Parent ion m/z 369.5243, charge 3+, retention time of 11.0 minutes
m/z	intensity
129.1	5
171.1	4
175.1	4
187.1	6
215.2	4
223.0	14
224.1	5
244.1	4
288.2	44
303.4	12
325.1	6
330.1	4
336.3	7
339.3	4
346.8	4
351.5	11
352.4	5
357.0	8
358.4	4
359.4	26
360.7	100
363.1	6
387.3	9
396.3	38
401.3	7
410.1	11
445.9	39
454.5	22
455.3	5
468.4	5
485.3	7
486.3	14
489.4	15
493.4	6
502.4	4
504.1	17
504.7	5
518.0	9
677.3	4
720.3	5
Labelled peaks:
y1 +R: 175.1
y2 +L: 288.2
y5(2+) +FAV: 303.4
b7(2+): 410.1
a3: 359.4
y6(2+) or b6(2+): 360.7
y3 or b3: 387.3
Proposed peptides:
  KEEDFAVLR	highly likely
Mods: none
Calculated mass: 1105.5768 Da
Mass error: -23.2 ppm
Share of listed intensity explained: 40%
Backbone bonds with an ion: 3 of 8
Protein: N-acetylmuramoyl-L-alanine amidase (Peptidoglycan amidase) (pBS72_0970, A0A1J0AKV9)
Location: 123-131
Protein's organism: Bacillus subtilis
Precursor neutral mass: 1105.551 Da
Order not shown by the fragments: K1-D4, F5-V7

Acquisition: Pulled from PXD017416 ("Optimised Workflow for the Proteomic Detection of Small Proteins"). Taxon: Bacillus subtilis subsp. subtilis str. 168. Sample details: strain: 168 trp+; material: cells (intracellular proteins); extract: Arg-C digest; method: LTQ Orbitrap Elite, CID. Peptides were fragmented with CID. MS2 resolution: low (0.5 m/z tolerance).